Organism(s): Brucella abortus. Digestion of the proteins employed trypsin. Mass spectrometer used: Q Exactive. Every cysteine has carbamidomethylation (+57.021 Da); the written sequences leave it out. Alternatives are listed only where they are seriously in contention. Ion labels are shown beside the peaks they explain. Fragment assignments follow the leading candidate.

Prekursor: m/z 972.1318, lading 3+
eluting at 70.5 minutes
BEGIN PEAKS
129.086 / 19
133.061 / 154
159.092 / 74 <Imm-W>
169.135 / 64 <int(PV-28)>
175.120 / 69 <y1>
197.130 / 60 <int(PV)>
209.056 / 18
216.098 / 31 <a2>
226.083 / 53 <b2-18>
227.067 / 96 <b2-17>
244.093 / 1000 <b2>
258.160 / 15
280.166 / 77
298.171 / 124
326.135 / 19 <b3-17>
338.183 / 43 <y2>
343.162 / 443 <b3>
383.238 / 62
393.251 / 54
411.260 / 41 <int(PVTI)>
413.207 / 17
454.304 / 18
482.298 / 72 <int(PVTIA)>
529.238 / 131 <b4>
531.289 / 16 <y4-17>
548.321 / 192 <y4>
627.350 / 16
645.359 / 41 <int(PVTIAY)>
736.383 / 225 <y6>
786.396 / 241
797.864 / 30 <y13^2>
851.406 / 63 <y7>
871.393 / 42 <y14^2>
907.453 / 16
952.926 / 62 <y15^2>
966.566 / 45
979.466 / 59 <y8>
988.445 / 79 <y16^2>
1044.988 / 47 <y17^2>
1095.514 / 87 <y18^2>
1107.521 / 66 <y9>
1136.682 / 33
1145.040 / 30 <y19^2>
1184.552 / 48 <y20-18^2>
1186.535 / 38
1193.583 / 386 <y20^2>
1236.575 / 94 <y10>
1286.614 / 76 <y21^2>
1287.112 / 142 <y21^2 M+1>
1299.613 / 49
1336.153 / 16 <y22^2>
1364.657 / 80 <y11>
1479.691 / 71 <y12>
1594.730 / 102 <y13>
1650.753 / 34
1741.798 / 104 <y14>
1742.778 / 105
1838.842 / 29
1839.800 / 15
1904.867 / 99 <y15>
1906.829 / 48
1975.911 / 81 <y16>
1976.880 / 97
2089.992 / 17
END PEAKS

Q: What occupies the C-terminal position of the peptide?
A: That is arginine (R).

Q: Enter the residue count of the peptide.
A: Residues: 24.

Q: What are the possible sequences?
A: DQVWPVTIAYFDDKEQQDGMPIYR (0.99)